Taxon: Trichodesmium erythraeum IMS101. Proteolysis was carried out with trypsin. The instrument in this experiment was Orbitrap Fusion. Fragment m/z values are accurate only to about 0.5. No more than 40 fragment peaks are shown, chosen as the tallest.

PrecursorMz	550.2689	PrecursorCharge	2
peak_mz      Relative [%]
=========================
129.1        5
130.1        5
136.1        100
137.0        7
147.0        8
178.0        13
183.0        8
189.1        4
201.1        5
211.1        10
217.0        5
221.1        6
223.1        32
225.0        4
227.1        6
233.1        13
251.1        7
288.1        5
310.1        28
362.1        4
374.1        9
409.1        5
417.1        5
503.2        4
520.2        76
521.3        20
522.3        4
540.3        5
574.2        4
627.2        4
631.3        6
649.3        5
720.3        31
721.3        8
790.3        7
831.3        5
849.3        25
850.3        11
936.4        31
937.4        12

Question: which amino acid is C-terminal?
K = lysine.

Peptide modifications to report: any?
No reportable modification.

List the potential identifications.
YSEAEPLYK
ID confidence: 0.99

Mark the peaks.
520.2	y4
223.1	a2
720.3	y6
936.4	y8
310.1	y2
849.3	y7
521.3	y4 isotope
233.1	b2-H2O
937.4	y8 isotope
850.3	y7 isotope
147.0	y1
721.3	y6 isotope
790.3	b7
251.1	b2
631.3	y5-H2O
649.3	y5
129.1	y1-H2O
831.3	y7-H2O
362.1	b3-H2O
503.2	y4-NH3

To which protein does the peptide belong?
Tetratricopeptide TPR_2 (Tery_1102, Q116V7), residues 179 to 187; it is shared, with other genes numbering 1.

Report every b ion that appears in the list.
b2 and b7.